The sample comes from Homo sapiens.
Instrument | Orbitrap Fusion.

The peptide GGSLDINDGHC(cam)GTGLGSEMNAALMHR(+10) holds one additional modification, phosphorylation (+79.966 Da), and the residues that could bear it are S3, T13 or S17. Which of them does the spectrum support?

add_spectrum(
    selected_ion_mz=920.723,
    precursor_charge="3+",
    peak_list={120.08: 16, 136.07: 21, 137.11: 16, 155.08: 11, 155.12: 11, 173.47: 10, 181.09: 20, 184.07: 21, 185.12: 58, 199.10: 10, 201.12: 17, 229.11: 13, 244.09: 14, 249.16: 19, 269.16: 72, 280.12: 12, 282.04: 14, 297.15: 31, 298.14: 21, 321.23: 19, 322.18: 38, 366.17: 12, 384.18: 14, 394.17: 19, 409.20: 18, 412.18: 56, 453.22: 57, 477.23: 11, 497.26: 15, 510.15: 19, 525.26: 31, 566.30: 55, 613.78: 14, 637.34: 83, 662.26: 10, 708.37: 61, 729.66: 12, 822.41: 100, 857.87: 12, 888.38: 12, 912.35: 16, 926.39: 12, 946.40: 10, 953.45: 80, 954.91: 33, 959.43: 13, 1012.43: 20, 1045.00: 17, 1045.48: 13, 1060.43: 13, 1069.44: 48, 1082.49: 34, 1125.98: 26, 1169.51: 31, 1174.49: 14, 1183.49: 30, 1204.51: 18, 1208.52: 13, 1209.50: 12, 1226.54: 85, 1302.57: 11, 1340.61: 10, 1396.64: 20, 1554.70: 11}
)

site: S3 | peptide: GGS(ph)LDINDGHC(cam)GTGLGSEMNAALMHR(+10). ion(s): y18²⁺ at 954.91, y20²⁺ at 1069.44 and y21²⁺ at 1125.98 | fits: S3 | does not fit: T13. Ion evidence (y18²⁺ at 954.91, y20²⁺ at 1069.44 and y11 at 1226.54) fits S3, not S17.

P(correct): 99%
What each peak is: 822.41 (y7), 1226.54 (y11), 637.34 (y5), 953.45 (y8), 708.37 (y6), 185.12 (y1), 453.22 (y3), 412.18 (b5-H3PO4), 566.30 (y4), 1069.44 (y20²⁺), 322.18 (y2), 1082.49 (y9), 954.91 (y18²⁺), 1169.51 (y10), 297.15 (b4-H3PO4), 525.26 (b6-H3PO4), 1183.49 (y22²⁺), 1125.98 (y21²⁺), 184.07 (b3-H3PO4), 1396.64 (y13), 1012.43 (y19²⁺), 510.15 (b5), 201.12 (int. LD-CO), 282.04 (b3), 1174.49 (y22-H2O²⁺), 613.78 (y11²⁺), 1060.43 (y20-H2O²⁺), 229.11 (int. LD), 1208.52 (y11-H2O), 1209.50 (y11-NH3), 926.39 (y17²⁺), 857.87 (y16²⁺), 1554.70 (y15), 477.23 (y8²⁺), 662.26 (b14-H3PO4²⁺), 946.40 (y18-NH3²⁺)